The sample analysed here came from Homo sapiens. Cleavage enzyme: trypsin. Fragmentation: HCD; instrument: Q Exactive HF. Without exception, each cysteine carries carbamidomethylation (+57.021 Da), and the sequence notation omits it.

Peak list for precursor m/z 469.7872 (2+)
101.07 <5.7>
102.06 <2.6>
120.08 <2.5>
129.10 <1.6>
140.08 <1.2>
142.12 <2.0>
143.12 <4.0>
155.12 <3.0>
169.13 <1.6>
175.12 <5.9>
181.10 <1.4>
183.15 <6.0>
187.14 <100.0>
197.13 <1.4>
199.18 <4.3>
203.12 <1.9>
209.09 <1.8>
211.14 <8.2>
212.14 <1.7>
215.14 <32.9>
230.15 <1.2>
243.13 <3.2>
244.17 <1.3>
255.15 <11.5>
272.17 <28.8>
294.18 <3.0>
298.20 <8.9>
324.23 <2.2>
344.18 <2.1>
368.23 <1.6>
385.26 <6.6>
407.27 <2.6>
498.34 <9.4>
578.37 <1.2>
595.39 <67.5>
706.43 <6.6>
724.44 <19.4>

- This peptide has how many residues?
  Length: 8 residues.

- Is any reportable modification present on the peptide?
  None to report.

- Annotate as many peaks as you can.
  * 102.06 = immonium E
* 175.12 = y(1)+
* 183.15 = internal-PL-CO
* 187.14 = a(2)+
* 197.13 = b(2)-H2O+
* 211.14 = internal-PL
* 215.14 = b(2)+
* 243.13 = internal-LE
* 255.15 = y(2)-NH3+
* 272.17 = y(2)+
* 298.20 = y(5)++
* 324.23 = internal-PLI
* 344.18 = b(3)+
* 368.23 = y(3)-NH3+
* 385.26 = y(3)+
* 498.34 = y(4)+
* 578.37 = y(5)-NH3+
* 595.39 = y(5)+
* 706.43 = y(6)-H2O+
* 724.44 = y(6)+

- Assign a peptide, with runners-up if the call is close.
  1. TLEPLIPR	confident